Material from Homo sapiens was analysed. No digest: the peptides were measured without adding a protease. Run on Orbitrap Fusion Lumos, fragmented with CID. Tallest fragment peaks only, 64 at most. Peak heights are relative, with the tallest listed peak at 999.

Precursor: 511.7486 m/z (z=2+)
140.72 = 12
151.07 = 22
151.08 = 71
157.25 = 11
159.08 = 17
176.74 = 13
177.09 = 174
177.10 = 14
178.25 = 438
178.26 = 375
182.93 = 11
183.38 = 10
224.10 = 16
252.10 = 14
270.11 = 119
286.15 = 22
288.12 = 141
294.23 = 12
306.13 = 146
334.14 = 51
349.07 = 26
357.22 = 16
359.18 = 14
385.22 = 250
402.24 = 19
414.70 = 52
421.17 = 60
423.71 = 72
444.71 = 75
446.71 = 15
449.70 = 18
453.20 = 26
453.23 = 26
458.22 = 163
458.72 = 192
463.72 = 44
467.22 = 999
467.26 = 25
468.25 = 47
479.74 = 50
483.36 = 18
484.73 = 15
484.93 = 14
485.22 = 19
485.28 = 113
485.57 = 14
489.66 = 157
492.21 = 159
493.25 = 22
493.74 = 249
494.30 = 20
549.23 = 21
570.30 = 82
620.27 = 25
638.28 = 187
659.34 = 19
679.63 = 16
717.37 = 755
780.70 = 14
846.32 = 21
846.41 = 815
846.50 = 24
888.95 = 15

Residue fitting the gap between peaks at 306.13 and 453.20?
Between the peaks lies a gap of 147.07, matching phenylalanine (F), for which the residue mass is 147.07.

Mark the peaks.
177.09 -> y2; 306.13 -> y3; 453.20 -> y4; 638.28 -> y6; 286.15 -> b2; 385.22 -> b3; 570.30 -> b5; 717.37 -> b6; 359.18 -> b6²⁺; 846.41 -> b7; 423.71 -> b7²⁺; 467.22 -> b8²⁺; 159.08 -> y2-H2O; 288.12 -> y3-H2O; 492.21 -> y5-H2O; 620.27 -> y6-H2O; 414.70 -> b7-H2O²⁺; 458.22 -> b8-H2O²⁺; 458.72 -> b8-NH3²⁺; 357.22 -> a3; 334.14 -> internal GFE; 421.17 -> internal GFES

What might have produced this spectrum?
REVQGFESA (0.99)

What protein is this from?
Gelsolin (GSN, P06396), residues 147 to 155; it is shared, with other genes numbering 1.

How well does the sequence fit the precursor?
The expected m/z is 511.7487, making the error -0.2 ppm.

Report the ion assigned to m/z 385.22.
You are looking at b3 at m/z 385.22, which corresponds to the first 3 residues (REV), charge 1+.

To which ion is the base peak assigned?
For m/z 467.22, the assignment is b8²⁺: the first 8 residues (REVQGFES), charge 2+.